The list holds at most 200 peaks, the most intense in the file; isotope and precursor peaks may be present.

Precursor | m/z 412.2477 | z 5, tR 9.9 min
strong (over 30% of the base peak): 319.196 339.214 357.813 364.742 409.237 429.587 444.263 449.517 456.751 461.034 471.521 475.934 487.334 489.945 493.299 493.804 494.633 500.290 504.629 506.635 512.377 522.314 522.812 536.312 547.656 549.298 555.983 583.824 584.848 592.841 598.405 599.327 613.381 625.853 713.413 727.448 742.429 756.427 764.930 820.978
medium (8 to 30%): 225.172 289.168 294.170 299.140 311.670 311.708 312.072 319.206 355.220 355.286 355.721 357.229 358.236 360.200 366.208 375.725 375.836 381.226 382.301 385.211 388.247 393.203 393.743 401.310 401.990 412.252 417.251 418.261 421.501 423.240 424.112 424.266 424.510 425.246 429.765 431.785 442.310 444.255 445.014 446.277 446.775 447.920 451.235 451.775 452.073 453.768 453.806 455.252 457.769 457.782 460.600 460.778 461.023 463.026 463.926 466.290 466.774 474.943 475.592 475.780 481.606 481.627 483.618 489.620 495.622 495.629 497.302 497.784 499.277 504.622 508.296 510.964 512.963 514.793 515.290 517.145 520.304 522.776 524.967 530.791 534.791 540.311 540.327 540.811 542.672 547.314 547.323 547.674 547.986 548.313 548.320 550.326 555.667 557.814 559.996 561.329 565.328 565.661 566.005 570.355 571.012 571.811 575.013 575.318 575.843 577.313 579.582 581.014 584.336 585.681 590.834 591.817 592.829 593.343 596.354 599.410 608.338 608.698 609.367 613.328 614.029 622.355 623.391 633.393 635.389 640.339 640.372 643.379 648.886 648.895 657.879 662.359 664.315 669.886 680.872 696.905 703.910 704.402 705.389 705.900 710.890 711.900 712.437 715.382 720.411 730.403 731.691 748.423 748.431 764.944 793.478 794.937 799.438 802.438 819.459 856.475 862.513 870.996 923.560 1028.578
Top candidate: SLRLKEYHRLQSKVTAK 0.90
Modified residues: none; Theoretical neutral mass: 2056.1905 Da; Precursor mass error: +5.6 ppm; Intensity explained: 12%; Bond coverage: 9 of 16; Observed mass: 2056.202 Da
Matched peaks: 319.196 y3 | 418.261 y4 | 633.393 y6 | 381.226 y7^2 | 444.255 y11^3 | 730.403 y12^2 | 357.229 b3 | 598.405 b5 | 727.448 b6 | 648.886 b10^2 | 756.427 b12^2 | 504.629 b12^3 | 547.323 b13^3 | 614.029 b15^3 | 575.843 y10-17^2 | 339.214 b3-18 | 355.220 b6-18^2 | 583.824 b9-17^2 | 640.372 b10-17^2 | 703.910 b11-18^2 | 704.402 b11-17^2 | 599.410 b5 iso1

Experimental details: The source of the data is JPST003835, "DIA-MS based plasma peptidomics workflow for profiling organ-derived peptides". Taxon: Mus musculus. Sample conditions: material: liver; extract: endogenous peptide extract. Protease digestion: not performed. Data were collected on timsTOF HT.